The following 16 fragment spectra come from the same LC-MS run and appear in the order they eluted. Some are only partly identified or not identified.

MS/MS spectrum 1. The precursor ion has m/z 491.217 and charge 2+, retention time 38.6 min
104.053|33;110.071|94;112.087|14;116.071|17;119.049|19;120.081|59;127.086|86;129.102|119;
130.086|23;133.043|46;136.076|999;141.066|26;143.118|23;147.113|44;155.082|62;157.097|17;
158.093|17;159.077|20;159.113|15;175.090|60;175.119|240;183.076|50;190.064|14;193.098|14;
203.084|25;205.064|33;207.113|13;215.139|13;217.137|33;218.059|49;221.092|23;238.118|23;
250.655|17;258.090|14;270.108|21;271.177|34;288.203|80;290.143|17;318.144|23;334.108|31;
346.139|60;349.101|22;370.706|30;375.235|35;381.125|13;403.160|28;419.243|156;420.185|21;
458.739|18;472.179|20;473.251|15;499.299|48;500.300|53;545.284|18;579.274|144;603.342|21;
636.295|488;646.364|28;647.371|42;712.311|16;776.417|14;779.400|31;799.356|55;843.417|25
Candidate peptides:
1. [Glu->pyro-Glu]-EAYGC[Carbamidomethyl]MIR (fair)
Labelled peaks: 104.053 imm M | 112.087 imm R-NH3 | 133.043 imm C(cam) | 136.076 imm Y | 155.082 a2 | 158.093 y1-NH3 | 175.119 y1 | 183.076 b2 | 190.064 int. GC[Carbamidomethyl]-CO | 193.098 int. YG-CO | 218.059 int. GC[Carbamidomethyl] | 221.092 int. YG | 271.177 y2-NH3 | 288.203 y2 | 290.143 y4 2+ | 318.144 a3 | 346.139 b3 | 349.101 int. GC[Carbamidomethyl]M | 381.125 int. YGC[Carbamidomethyl] | 403.160 b4 | 419.243 y3 | 579.274 y4 | 636.295 y5 | 799.356 y6

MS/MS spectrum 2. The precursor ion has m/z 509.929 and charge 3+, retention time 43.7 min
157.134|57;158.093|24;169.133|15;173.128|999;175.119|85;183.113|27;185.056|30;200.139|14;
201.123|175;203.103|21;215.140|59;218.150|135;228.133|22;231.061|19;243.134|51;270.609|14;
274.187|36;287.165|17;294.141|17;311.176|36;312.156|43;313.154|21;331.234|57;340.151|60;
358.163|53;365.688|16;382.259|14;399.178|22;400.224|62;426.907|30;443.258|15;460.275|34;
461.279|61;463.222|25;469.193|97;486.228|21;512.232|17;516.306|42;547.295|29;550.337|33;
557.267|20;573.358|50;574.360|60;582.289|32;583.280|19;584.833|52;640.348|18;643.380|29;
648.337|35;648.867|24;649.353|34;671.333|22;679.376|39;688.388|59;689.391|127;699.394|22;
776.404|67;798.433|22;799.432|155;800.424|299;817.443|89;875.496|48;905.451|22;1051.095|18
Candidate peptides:
1. DDQHRPVEYLVR as its M+1 isotope (good)
Mods: none | Bond coverage: 8 of 11
Labelled peaks: 158.093 y1-NH3 | 175.119 y1 | 231.061 b2 | 274.187 y2 | 516.306 y8 2+ | 550.337 y4 | 584.833 y9 2+ | 640.348 y10-NH3 2+ | 648.867 y10 2+ | 679.376 y5 | 875.496 y7

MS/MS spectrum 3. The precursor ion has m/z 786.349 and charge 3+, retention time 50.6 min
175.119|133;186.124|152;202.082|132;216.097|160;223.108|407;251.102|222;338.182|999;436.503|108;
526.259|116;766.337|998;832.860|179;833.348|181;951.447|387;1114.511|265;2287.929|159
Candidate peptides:
1. YSNSQLSYDNAYGKPTDDYR (good)
Mods: none | Bond coverage: 7 of 19
Labelled peaks: 175.119 y1 | 186.124 int. GK | 202.082 int. SN | 216.097 int. SQ | 223.108 a2 | 251.102 b2 | 338.182 y2 | 766.337 y6 | 832.860 y14 2+ | 951.447 y8 | 1114.511 y9

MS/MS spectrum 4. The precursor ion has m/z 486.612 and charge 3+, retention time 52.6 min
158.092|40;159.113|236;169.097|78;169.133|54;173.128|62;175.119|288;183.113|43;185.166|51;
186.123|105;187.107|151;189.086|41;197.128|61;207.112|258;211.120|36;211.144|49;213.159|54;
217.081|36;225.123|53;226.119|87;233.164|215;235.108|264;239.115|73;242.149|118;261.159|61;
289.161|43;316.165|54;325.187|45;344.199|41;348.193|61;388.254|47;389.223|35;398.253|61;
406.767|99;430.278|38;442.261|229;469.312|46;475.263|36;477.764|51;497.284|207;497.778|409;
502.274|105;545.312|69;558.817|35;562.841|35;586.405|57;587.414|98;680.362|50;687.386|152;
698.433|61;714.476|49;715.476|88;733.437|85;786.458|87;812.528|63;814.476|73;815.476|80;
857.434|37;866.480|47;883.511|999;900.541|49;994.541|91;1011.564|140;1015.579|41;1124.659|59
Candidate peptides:
1. VSFIQPVK[Carbamidomethyl]NVNR (good)
Mods: carbamidomethylation on K8 | Bond coverage: 9 of 11
Labelled peaks: 158.092 y1-NH3 | 159.113 a2 | 169.097 b2-H2O | 169.133 int. PV-CO | 175.119 y1 | 187.107 b2 | 197.128 int. PV | 207.112 int. SF-CO | 226.119 int. QP | 233.164 int. FI-CO | 235.108 int. SF | 242.149 int. IQ | 261.159 int. FI | 289.161 y2 | 316.165 b3-H2O | 325.187 int. QPV | 344.199 y5 2+ | 348.193 int. SFI | 442.261 y7 2+ | 497.778 y8-NH3 2+ | 502.274 y4 | 562.841 y9 2+ | 687.386 y5 | 786.458 y6 | 866.480 y7-NH3 | 883.511 y7 | 994.541 y8-NH3 | 1011.564 y8 | 1124.659 y9

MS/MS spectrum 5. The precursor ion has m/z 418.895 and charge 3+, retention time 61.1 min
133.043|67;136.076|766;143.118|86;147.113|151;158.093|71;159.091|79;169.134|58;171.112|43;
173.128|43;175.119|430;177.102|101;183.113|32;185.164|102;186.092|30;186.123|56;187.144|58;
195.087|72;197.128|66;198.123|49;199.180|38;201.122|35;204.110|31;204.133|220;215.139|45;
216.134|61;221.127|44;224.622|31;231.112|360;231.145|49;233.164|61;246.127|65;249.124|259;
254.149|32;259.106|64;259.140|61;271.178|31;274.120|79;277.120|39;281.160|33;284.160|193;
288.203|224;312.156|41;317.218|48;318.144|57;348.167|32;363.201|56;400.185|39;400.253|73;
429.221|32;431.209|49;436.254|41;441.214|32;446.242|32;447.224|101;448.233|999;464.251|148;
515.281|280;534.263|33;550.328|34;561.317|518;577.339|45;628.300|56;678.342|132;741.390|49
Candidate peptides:
1. KSTFLYDT[Dehydrated]LGK (fair)
2. KSTFLYD[Dehydrated]TLGK (speculative)
The site of the modification is ambiguous.
Labelled peaks, taking the likeliest candidate: 136.076 imm Y | 147.113 y1 | 186.123 y2-H2O | 198.123 b2-H2O | 204.133 y2 | 216.134 b2 | 254.149 int. T[Dehydrated]LG | 312.156 int. DT[Dehydrated]L | 317.218 y3 | 400.253 y4 | 436.254 a4 | 446.242 b4-H2O | 447.224 b4-NH3 | 464.251 b4 | 515.281 y5 | 577.339 b5 | 678.342 y6

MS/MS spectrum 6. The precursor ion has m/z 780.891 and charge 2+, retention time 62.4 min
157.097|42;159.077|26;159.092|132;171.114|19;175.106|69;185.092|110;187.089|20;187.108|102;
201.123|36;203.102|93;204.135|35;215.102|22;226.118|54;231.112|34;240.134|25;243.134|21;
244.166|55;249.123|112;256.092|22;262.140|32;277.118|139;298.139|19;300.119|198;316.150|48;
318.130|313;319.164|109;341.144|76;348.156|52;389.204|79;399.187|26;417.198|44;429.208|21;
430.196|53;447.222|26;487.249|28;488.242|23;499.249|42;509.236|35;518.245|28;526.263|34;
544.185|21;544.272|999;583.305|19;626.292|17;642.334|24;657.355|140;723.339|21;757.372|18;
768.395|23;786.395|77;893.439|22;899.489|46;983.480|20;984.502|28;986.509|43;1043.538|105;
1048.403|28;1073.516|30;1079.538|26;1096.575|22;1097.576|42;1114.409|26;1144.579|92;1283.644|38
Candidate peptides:
1. TTDVTGSIELPQDK[Carbamidomethyl] (fair)
Labelled peaks: 159.077 int. TG | 175.106 a2 | 185.092 b2-H2O | 187.108 y1-NH3 | 201.123 int. VT | 203.102 b2 | 204.135 y1 | 215.102 int. DV | 226.118 int. PQ | 243.134 int. IE | 298.139 int. TDV-H2O | 300.119 b3-H2O | 316.150 int. TDV | 318.130 b3 | 319.164 y2 | 341.144 int. PQD | 389.204 a4 | 399.187 b4-H2O | 417.198 b4 | 429.208 y3-H2O | 430.196 y3-NH3 | 447.222 y3 | 518.245 b5 | 526.263 y4-H2O | 544.272 y4 | 657.355 y5 | 757.372 b8-H2O | 768.395 y6-H2O | 786.395 y6 | 899.489 y7 | 986.509 y8 | 1043.538 y9 | 1144.579 y10

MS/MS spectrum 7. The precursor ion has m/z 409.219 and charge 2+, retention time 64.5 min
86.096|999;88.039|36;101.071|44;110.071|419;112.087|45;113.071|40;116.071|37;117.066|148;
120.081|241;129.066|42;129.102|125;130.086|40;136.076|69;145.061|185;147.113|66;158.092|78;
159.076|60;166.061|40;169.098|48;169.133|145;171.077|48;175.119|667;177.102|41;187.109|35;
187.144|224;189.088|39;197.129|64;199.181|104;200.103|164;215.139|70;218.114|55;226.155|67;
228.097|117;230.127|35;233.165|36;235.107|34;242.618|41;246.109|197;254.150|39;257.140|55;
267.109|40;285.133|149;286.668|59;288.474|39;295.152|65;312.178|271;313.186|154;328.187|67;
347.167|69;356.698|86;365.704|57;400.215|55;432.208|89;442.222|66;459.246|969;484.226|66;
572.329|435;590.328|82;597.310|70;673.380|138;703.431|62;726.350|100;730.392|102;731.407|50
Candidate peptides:
1. SGTIFHR (firm)
Mods: none | Bond coverage: 6 of 6
Labelled peaks: 86.096 imm L/I | 110.071 imm H | 112.087 imm R-NH3 | 117.066 a2 | 120.081 imm F | 145.061 b2 | 158.092 y1-NH3 | 159.076 int. GT | 175.119 y1 | 187.144 int. TI-CO | 197.129 int. TI-H2O | 215.139 int. TI | 218.114 a3 | 228.097 b3-H2O | 246.109 b3 | 257.140 int. FH-CO | 285.133 int. FH | 286.668 y4 2+ | 295.152 y2-NH3 | 312.178 y2 | 328.187 y5-H2O 2+ | 356.698 y6-H2O 2+ | 365.704 y6 2+ | 400.215 p-H2O 2+ | 442.222 y3-NH3 | 459.246 y3 | 572.329 y4 | 673.380 y5 | 730.392 y6

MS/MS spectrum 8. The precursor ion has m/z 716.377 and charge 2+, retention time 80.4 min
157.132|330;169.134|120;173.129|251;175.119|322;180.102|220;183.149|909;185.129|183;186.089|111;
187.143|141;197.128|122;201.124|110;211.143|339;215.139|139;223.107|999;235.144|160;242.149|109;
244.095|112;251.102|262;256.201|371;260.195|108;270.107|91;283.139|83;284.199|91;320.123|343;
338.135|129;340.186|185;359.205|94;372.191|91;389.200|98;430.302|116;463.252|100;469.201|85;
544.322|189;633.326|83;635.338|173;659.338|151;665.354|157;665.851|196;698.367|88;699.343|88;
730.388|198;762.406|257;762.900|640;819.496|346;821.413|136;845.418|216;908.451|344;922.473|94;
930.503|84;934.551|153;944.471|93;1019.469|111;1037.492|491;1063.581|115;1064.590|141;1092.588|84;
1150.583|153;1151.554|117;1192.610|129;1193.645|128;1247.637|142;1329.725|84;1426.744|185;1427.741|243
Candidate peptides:
1. AIPIESWTASTGAK (firm)
Mods: none | Bond coverage: 7 of 13
Labelled peaks: 157.132 a2 | 185.129 b2 | 201.124 y2-NH3 | 463.252 y5 | 635.338 y7 | 821.413 y8 | 908.451 y9 | 1037.492 y10 | 1150.583 y11 | 1247.637 y12

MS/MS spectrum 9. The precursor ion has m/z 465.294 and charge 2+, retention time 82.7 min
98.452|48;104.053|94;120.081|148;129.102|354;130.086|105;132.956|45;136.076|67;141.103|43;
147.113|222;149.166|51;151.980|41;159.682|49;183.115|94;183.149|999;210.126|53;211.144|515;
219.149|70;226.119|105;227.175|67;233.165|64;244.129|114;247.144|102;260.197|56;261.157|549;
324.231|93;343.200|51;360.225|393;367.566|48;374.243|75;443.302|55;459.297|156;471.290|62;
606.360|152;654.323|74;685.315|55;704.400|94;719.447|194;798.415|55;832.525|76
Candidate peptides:
1. PLIFVVNK (firm)
Mods: none | Bond coverage: 7 of 7
Labelled peaks: 120.081 imm F | 129.102 y1-H2O | 130.086 y1-NH3 | 147.113 y1 | 183.149 a2 | 211.144 b2 | 219.149 int. FV-CO | 227.175 int. LI | 244.129 y2-NH3 | 247.144 int. FV | 261.157 y2 | 324.231 b3 | 343.200 y3-NH3 | 360.225 y3 | 374.243 int. LIF | 443.302 a4 | 459.297 y4 | 471.290 b4 | 606.360 y5 | 719.447 y6 | 832.525 y7

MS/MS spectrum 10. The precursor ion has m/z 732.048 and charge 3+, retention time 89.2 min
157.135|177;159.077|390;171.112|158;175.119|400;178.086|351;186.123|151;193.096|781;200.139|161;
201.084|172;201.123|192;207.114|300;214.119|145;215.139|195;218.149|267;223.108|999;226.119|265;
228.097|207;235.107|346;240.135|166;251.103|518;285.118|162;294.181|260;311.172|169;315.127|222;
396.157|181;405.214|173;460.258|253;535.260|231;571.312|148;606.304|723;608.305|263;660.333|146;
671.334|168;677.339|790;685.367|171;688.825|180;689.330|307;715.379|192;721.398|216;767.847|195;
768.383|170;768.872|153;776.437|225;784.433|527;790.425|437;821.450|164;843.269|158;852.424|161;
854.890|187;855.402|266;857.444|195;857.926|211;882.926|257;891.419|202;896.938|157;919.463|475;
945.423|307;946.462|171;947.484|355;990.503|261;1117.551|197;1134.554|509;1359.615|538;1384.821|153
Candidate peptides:
1. LGK[Carbamidomethyl]NTNVYLGSAELAAIC[Carbamidomethyl]SR (tentative)
2. [Carbamidomethyl]-LGKNTNVYLGSAELAAIC[Carbamidomethyl]SR (speculative)
The site of the modification is ambiguous.
Labelled peaks, taking the likeliest candidate: 171.112 b2 | 175.119 y1 | 535.260 y4 | 571.312 b5 | 606.304 y5 | 677.339 y6 | 685.367 b6 | 784.433 b7 | 790.425 y7 | 919.463 y8 | 947.484 b8 | 990.503 y9 | 1134.554 y11

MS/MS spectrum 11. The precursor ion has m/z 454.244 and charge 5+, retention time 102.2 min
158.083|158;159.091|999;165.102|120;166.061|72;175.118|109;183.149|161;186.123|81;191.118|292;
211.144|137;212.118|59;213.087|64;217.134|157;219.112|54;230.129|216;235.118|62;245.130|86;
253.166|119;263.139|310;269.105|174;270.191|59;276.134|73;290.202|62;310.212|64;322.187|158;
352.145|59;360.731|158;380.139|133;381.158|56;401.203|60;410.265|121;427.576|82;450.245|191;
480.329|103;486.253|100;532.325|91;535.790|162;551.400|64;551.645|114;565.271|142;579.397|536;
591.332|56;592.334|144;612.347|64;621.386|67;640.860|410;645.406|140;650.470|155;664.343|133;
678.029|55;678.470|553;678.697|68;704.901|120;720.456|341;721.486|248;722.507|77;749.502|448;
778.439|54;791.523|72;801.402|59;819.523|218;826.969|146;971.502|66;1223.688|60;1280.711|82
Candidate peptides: no confident match

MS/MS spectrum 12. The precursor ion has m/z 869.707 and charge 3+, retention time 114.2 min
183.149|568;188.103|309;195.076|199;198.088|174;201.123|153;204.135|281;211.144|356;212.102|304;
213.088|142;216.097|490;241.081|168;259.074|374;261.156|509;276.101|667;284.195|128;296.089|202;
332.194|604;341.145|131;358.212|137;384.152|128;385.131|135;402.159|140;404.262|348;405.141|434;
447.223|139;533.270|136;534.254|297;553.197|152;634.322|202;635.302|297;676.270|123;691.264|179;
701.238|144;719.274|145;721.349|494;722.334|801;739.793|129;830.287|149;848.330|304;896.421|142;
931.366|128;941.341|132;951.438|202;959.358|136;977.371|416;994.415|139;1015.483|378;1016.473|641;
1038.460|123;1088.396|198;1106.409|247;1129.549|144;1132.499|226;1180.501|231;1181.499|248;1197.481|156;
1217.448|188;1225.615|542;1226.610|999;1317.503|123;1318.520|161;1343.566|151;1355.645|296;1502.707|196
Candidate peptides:
1. M[Oxidation]QEEGDFDHFEPIFFSTSN[Deamidated]AGGK (firm)
Mods: oxidation on M1 and deamidation on N19 | Bond coverage: 15 of 22
Labelled peaks: 183.149 int. PI-CO | 204.135 y2 | 211.144 int. PI | 212.102 b2-CH4SO | 259.074 b2-NH3 | 261.156 y3 | 276.101 b2 | 332.194 y4 | 341.145 b3-CH4SO | 358.212 int. PIF | 405.141 b3 | 447.223 y5 | 534.254 y6 | 553.197 b9 2+ | 635.302 y7 | 691.264 b11 2+ | 722.334 y8 | 739.793 b12 2+ | 951.438 y17 2+ | 1016.473 y10 | 1129.549 y11 | 1226.610 y12 | 1317.503 b11-CH4SO | 1355.645 y13 | 1502.707 y14

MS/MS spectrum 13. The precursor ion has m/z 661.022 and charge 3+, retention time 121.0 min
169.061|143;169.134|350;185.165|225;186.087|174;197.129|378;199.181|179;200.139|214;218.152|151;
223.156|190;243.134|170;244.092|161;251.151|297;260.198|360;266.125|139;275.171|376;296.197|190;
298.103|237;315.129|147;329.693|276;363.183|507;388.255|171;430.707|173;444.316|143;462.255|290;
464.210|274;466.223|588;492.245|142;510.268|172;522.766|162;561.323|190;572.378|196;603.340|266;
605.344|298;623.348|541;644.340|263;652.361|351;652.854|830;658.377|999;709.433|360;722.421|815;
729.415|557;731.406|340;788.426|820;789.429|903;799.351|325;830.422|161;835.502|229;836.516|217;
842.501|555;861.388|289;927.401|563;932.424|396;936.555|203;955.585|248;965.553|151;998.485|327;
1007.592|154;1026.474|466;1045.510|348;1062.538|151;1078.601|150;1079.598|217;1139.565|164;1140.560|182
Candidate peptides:
1. NDHRLM[Dioxidation]QVLLAPVVSEK (fair)
Labelled peaks: 296.197 int. PVV | 329.693 y6 2+ | 363.183 y3 | 462.255 y4 | 464.210 b7 2+ | 561.323 y5 | 658.377 y6 | 729.415 y7 | 799.351 b6 | 842.501 y8 | 927.401 b7 | 955.585 y9 | 998.485 a8 | 1026.474 b8 | 1139.565 b9 | 1140.560 b9 13C

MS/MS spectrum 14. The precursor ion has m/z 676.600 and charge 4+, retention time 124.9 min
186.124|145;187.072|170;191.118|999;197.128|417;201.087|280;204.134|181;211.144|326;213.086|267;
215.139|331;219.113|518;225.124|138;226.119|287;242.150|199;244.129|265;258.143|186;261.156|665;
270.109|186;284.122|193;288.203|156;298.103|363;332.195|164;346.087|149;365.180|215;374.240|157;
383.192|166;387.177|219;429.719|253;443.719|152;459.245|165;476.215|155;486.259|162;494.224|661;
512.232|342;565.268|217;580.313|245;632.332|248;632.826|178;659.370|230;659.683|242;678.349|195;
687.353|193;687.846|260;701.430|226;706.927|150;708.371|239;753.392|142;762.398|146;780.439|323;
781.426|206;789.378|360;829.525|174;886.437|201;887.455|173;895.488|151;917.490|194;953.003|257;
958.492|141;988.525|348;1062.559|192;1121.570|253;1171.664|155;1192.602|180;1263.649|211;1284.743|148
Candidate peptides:
1. LPDDK[Carbamidomethyl]YPLAELQAAGFHSIFTGQK (speculative)
2. [Carbamidomethyl]-LPDDKYPLAELQAAGFHSIFTGQK (speculative)
The site of the modification is ambiguous.
Labelled peaks, taking the likeliest candidate: 211.144 b2 | 258.143 y2-NH3 | 332.195 y3 | 443.719 b7 2+ | 459.245 y8 2+ | 580.313 y5 | 632.332 y12 2+ | 687.353 y13-H2O 2+ | 687.846 y13-NH3 2+ | 780.439 y7 | 789.378 b6 | 886.437 b7 | 917.490 y8 | 1062.559 b19 2+ | 1121.570 y10 | 1192.602 y11 | 1263.649 y12

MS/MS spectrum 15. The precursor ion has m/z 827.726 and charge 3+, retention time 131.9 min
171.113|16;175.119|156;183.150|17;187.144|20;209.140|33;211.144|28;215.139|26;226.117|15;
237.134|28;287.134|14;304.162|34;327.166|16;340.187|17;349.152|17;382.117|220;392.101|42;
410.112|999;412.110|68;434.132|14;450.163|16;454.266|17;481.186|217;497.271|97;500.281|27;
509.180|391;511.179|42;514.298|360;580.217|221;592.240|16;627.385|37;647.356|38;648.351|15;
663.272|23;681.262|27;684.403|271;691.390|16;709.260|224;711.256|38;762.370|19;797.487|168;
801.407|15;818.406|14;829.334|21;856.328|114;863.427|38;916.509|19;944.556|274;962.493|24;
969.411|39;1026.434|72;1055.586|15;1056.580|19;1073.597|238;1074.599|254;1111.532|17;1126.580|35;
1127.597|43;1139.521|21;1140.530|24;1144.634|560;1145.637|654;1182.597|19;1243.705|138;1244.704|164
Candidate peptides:
1. VC[Carbamidomethyl]SDAIQVFGGYGYVTDFPVER as its M+2 isotope (fair)
Labelled peaks: 175.119 y1 | 287.134 y2-NH3 | 304.162 y2 | 500.281 y4 | 647.356 y5 | 762.370 y6 | 863.427 y7 | 962.493 y8 | 1182.597 y10

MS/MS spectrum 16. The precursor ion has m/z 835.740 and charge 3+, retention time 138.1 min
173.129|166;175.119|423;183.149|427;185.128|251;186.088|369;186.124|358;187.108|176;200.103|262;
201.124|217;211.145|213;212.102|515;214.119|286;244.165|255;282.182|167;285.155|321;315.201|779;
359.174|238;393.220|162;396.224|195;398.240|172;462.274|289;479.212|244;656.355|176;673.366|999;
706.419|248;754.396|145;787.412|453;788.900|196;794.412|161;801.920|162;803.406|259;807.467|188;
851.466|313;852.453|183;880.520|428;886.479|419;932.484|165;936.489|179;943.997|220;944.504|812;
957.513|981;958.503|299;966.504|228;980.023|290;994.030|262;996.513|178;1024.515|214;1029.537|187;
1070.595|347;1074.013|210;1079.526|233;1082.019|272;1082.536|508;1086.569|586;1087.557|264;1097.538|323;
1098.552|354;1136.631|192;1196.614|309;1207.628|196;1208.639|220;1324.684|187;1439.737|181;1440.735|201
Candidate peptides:
1. AAAQN[Deamidated]GWLDHDKVMMESLLAFR as its M+1 isotope (good)
Mods: deamidation on N5 | Bond coverage: 11 of 21
Labelled peaks: 175.119 y1 | 186.124 a3 | 214.119 b3 | 393.220 y3 | 706.419 y6 | 788.900 y13 2+ | 966.504 y8 | 1024.515 y17 2+ | 1079.526 y9-H2O | 1082.019 y18 2+ | 1097.538 y9 | 1196.614 y10 | 1439.737 y12 | 1440.735 y12 13C

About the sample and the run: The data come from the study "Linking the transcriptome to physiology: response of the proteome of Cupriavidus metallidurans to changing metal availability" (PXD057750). The sample derives from Cupriavidus metallidurans CH34. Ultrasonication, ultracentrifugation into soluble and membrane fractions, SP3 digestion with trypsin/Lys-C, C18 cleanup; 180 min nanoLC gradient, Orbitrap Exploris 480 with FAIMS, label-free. Sample details: medium: Tris-buffered mineral salt medium with sodium gluconate. The proteins underwent trypsin digestion. Fragmentation: HCD; instrument: Orbitrap Exploris 480.